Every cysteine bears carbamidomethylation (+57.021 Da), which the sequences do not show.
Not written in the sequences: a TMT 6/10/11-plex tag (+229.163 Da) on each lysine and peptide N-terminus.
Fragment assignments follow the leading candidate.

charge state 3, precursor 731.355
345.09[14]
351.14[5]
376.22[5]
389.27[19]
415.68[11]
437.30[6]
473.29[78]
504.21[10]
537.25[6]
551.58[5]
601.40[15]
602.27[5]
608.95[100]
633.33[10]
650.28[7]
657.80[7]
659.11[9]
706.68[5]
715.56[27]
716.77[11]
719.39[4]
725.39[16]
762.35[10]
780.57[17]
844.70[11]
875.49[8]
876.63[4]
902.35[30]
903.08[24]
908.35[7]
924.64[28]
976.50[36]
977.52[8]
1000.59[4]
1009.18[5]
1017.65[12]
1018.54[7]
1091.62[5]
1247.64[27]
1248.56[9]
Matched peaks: 389.27 = y3+; 504.21 = y4+; 633.33 = y5+; 762.35 = y6+; 875.49 = y7+; 976.50 = y8+; 1091.62 = y9+; 1247.64 = y11+; 924.64 = y16++; 345.09 = b1+; 351.14 = b4++; 415.68 = b5++; 473.29 = b6++; 551.58 = b8++; 608.95 = b9++; 780.57 = b12++; 844.70 = b13++; 902.35 = b14++; 537.25 = y9-H2O++; 650.28 = b10-H2O++; 1000.59 = b16-H2O++; 725.39 = parent-H2O+++; 876.63 = y7+ 13C; 977.52 = y8+ 13C; 1248.56 = y11+ 13C
Suggested sequence: DAREEDGVDTIEEDLTR
Posterior probability: 0.99
Calculated mass: 2191.0443 Da
Backbone bonds with an ion: 11 of 16
Source protein: Glutamate-rich protein 1 (ERICH1, Q86X53)
Residues: 268-284
Observed mass: 2191.043 Da
Residues the ladder does not order: A2-E4, G7-V8, L15-R17

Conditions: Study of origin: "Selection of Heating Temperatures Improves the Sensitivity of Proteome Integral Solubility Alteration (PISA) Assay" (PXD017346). This sample is of Homo sapiens origin. Conditions of this sample: material: cell line lysate. Protein digestion was performed with trypsin. Which instrument and fragmentation? Orbitrap Fusion and CID. The fragment scans are low resolution (about ±0.5 m/z).